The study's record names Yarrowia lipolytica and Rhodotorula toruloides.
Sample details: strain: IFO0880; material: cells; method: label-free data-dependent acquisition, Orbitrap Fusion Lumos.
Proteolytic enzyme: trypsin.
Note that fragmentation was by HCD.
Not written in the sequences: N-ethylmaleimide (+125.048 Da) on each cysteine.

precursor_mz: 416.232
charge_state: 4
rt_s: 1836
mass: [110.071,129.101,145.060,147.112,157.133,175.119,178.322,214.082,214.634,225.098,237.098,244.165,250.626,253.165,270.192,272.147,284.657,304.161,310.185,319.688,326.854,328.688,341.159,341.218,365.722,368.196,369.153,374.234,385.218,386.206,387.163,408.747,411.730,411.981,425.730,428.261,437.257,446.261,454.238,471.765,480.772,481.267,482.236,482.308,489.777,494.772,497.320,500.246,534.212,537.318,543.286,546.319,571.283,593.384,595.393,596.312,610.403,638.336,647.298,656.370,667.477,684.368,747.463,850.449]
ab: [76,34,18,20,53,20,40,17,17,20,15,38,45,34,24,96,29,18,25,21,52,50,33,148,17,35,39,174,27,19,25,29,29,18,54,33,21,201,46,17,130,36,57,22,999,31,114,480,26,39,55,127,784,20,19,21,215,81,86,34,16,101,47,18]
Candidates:
- LRDDALSGSHLRPPK: high
Chemical formula: C71H120N24O22
Monoisotopic mass: 1660.9009 Da
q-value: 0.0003
Neutral mass: 1660.899 Da
Order not fixed by the main ion series: L1-R2, G8-S9
Peaks accounted for:
110.071 imm H
129.101 y1-H2O
145.060 int SG
147.112 y1
225.098 int SH
244.165 y2
250.626 b4++
253.165 b2-NH3
270.192 b2
326.854 y9+++
341.218 y3
365.722 y6-NH3++
368.196 b3-NH3
369.153 int SGSH
374.234 y6++
385.218 b3
386.206 b7++
387.163 int RDD
408.747 y7-H2O++
411.730 parent-H2O++++
411.981 parent-H2O++++ 13C
437.257 y8-H2O++
446.261 y8++
480.772 y9-H2O++
481.267 y9-NH3++
482.236 b4-H2O
489.777 y9++
497.320 y4
500.246 b4
537.318 y10-H2O++
543.286 a5
546.319 y10++
571.283 b5
610.403 y5
656.370 a6
684.368 b6
747.463 y6